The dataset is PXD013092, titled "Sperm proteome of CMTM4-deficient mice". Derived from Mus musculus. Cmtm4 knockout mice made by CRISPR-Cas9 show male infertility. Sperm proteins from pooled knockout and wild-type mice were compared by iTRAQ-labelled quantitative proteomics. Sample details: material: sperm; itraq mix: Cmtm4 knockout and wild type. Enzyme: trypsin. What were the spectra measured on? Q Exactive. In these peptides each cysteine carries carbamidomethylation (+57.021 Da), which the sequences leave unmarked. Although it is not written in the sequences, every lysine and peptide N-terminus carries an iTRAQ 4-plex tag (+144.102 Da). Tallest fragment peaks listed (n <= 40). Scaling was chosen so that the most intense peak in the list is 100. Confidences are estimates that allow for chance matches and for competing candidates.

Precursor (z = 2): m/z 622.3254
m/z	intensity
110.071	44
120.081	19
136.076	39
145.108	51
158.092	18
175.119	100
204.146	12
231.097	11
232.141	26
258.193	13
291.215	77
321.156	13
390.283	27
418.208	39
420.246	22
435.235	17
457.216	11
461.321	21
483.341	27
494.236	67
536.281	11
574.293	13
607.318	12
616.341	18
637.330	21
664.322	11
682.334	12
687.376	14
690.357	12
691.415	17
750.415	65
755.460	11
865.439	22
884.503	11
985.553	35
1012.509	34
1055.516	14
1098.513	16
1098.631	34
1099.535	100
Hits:
1. SFDLTTPYR	0.99
PTMs: only the fixed ones | Chemical formula: C54[13C]3H86N13[15N]O17 | Theoretical neutral mass: 1242.6366 Da | Mass error: -0.3 ppm | Intensity explained: 51% | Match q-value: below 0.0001 | Protein: Arf-GAP with Rho-GAP domain, ANK repeat and PH domain-containing protein 1 (Arap1, Q4LDD4) | Position in protein: 499-507 | Precursor neutral mass: 1242.636 Da | Order not shown by the fragments: P7-Y8
Fragment assignments:
110.071	44	n/a
120.081	19	imm. F
136.076	39	imm. Y
145.108	51	tag ion
158.092	18	y1-NH3
175.119	100	y1
204.146	12	a1
231.097	11	n/a
232.141	26	b1
258.193	13	n/a
291.215	77	n/a
321.156	13	y2-NH3
390.283	27	n/a
418.208	39	y3-NH3
420.246	22	n/a
435.235	17	y3
457.216	11	n/a
461.321	21	n/a
483.341	27	n/a
494.236	67	b3
536.281	11	y4
574.293	13	n/a
607.318	12	b4
616.341	18	n/a
637.330	21	y5
664.322	11	n/a
682.334	12	n/a
687.376	14	n/a
690.357	12	b5-H2O
691.415	17	n/a
750.415	65	y6
755.460	11	n/a
865.439	22	y7
884.503	11	n/a
985.553	35	n/a
1012.509	34	y8
1055.516	14	n/a
1098.513	16	n/a
1098.631	34	n/a
1099.535	100	n/a